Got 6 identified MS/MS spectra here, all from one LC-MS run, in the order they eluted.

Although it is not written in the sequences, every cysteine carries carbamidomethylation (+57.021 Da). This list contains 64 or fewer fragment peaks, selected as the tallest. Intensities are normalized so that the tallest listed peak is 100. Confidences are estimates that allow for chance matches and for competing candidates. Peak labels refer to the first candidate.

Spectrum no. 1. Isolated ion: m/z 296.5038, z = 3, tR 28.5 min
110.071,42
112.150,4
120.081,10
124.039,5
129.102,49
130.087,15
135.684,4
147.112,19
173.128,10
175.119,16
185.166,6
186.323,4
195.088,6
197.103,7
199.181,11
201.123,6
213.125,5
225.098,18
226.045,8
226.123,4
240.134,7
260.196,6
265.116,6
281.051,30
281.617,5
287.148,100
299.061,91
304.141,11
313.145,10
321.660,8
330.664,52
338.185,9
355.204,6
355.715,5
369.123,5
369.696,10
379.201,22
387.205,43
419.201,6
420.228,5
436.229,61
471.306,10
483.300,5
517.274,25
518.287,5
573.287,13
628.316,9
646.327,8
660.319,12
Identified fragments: 129.102 = y(1)-H2O | 130.087 = y(1)-NH3 | 147.112 = y(1) | 260.196 = y(2) | 379.201 = y(6)-NH3 2+ | 420.228 = y(3) | 517.274 = y(4) | 628.316 = b(5) | 646.327 = y(5)
Peptide: LKEPCLK
Confidence: 90%
Also possible: ILSHGGFR via the M+1 peak (5%)
The evidence is split between these peptides.

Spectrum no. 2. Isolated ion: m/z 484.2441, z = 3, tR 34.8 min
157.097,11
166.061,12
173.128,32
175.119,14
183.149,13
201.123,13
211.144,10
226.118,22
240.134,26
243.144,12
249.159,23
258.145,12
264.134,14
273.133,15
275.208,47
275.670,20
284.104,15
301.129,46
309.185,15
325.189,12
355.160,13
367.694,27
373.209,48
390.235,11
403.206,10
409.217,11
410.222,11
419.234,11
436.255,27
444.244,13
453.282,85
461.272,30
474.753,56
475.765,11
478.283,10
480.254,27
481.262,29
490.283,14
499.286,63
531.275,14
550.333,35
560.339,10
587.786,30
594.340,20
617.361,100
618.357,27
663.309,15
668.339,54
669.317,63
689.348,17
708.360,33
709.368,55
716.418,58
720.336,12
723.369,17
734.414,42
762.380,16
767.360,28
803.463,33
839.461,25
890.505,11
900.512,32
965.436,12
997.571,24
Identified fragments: 249.159 = a(2) | 258.145 = y(2)-H2O | 373.209 = y(3) | 444.244 = y(4) | 531.275 = y(5) | 587.786 = y(11) 2+ | 663.309 = b(5) | 669.317 = y(12) 2+ | 689.348 = y(7) | 762.380 = b(6)
Peptide: LYDRDVASSAPEK
Confidence: 90%
Another precursor seems to contribute: KNPLPPSVGVADKK (3+), giving 243.144 = b(2) | 275.208 = y(2) | 390.235 = y(3) | 453.282 = b(4) | 461.272 = y(4) | 550.333 = b(5) | 560.339 = y(5) | 617.361 = y(6) | 734.414 = b(7) | 803.463 = y(8) | 890.505 = b(9) | 900.512 = y(9) | 997.571 = y(10)

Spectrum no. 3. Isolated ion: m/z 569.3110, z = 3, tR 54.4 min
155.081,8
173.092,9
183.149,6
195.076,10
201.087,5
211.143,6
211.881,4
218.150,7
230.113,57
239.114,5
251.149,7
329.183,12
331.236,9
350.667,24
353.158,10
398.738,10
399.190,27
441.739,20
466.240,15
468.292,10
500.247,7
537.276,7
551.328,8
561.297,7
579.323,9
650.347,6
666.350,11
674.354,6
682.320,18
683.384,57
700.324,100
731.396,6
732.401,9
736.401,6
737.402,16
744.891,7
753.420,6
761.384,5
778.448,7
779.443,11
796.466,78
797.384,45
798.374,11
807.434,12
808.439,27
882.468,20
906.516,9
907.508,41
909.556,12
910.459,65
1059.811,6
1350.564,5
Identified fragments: 173.092 = a(2) | 183.149 = int. PI-CO | 201.087 = b(2) | 211.143 = int. PI | 218.150 = y(2) | 239.114 = int. TH | 251.149 = int. HL | 329.183 = int. INT | 331.236 = y(3) | 350.667 = b(6) 2+ | 353.158 = int. NTH | 398.738 = y(7) 2+ | 399.190 = b(7) 2+ | 466.240 = int. INTH | 468.292 = y(4) | 500.247 = int. LRDD | 551.328 = y(5)-H2O | 666.350 = y(6)-NH3 | 682.320 = b(6)-H2O | 683.384 = y(6) | 700.324 = b(6) | 744.891 = b(13) 2+ | 753.420 = y(13) 2+ | 778.448 = y(7)-H2O | 779.443 = y(7)-NH3 | 796.466 = y(7) | 797.384 = b(7) | 882.468 = a(8) | 909.556 = y(8) | 910.459 = b(8)
Peptide: AELRDDPIINTHLAK
Confidence: 99%

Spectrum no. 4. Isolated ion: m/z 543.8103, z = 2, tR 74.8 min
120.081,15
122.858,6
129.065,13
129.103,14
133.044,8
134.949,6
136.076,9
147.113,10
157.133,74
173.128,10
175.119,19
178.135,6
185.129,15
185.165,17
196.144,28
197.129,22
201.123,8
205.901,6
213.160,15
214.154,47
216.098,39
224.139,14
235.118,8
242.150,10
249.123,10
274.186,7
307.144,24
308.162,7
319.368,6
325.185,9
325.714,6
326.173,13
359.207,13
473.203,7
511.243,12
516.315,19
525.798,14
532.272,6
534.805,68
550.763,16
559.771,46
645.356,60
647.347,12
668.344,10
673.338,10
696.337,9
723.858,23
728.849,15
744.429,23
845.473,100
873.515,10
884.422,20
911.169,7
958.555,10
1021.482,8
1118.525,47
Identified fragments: 175.119 = y(1) | 214.154 = a(2) | 224.139 = b(2)-H2O | 242.150 = b(2) | 274.186 = y(2) | 325.185 = b(3)-H2O | 326.173 = b(3)-NH3 | 516.315 = y(4) | 534.805 = prec-H2O 2+ | 645.356 = y(5) | 744.429 = y(6) | 845.473 = y(7) | 958.555 = y(8)
Peptide: QITVEELVR
Confidence: 99%
Another precursor seems to contribute: ALTNLPHTDFTLCK (3+), giving 147.113 = y(1) | 185.129 = b(2) | 307.144 = y(2) | 668.344 = y(5) | 884.422 = y(7) | 1021.482 = y(8) | 1118.525 = y(9)

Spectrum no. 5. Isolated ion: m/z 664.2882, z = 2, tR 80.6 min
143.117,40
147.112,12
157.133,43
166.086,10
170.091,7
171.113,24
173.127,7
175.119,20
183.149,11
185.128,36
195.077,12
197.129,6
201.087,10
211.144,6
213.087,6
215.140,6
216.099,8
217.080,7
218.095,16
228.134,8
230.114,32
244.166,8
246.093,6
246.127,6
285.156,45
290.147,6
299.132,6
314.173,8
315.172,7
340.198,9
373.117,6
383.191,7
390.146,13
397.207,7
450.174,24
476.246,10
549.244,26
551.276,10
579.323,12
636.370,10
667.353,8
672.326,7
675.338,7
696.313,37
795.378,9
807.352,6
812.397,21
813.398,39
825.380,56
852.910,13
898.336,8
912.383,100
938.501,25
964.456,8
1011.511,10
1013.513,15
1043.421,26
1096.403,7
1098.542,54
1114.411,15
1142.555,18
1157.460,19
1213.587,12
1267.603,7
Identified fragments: 143.117 = a(2) | 171.113 = b(2) | 175.119 = y(1) | 285.156 = b(3) | 290.147 = y(2) | 450.174 = y(3) | 549.244 = y(4) | 696.313 = y(5) | 807.352 = y(6)-H2O | 912.383 = y(7) | 1043.421 = y(8) | 1157.460 = y(9)
Peptide: GLNMSEFVCDR
Confidence: 99%

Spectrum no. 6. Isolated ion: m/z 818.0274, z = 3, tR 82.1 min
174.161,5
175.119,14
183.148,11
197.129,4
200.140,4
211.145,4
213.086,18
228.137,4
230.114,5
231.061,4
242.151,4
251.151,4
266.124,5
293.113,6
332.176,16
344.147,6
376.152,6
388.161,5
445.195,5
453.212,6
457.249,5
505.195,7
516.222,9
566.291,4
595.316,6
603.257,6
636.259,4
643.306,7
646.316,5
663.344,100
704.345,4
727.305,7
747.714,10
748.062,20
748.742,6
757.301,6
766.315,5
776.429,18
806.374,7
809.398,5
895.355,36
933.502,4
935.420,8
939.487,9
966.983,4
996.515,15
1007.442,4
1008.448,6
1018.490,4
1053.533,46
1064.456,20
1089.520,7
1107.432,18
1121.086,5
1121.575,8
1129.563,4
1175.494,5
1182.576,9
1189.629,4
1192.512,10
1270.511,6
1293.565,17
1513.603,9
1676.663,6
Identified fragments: 175.119 = y(1) | 183.148 = int. IP-CO | 211.145 = int. IP | 213.086 = int. PD | 266.124 = int. HQ | 293.113 = int. YE | 332.176 = y(5) 2+ | 376.152 = int. PDY | 388.161 = b(3) | 453.212 = y(3) | 505.195 = int. YEPD | 516.222 = b(4) | 566.291 = y(4) | 603.257 = b(5) | 646.316 = y(5)-NH3 | 663.344 = y(5) | 757.301 = b(13) 2+ | 766.315 = b(6) | 776.429 = y(6) | 895.355 = b(7) | 939.487 = y(7) | 996.515 = y(8) | 1053.533 = y(9) | 1107.432 = b(9) | 1182.576 = y(10) | 1270.511 = b(10) | 1513.603 = b(13) | 1676.663 = b(14)
Peptide: SYHQSYEPDYEGGYIPLYDR
Confidence: 99%

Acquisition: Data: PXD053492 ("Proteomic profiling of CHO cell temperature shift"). Source organism: Cricetulus griseus. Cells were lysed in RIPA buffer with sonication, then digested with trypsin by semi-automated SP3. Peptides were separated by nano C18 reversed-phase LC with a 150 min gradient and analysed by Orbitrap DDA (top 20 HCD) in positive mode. The sample: strain: CHO-K1 (monoclonal antibody producing); material: cells; medium: SFM-II; treatment: 37 °C (no shift). Digestion: trypsin. Fragmentation was carried out by HCD, with Orbitrap Eclipse as the instrument.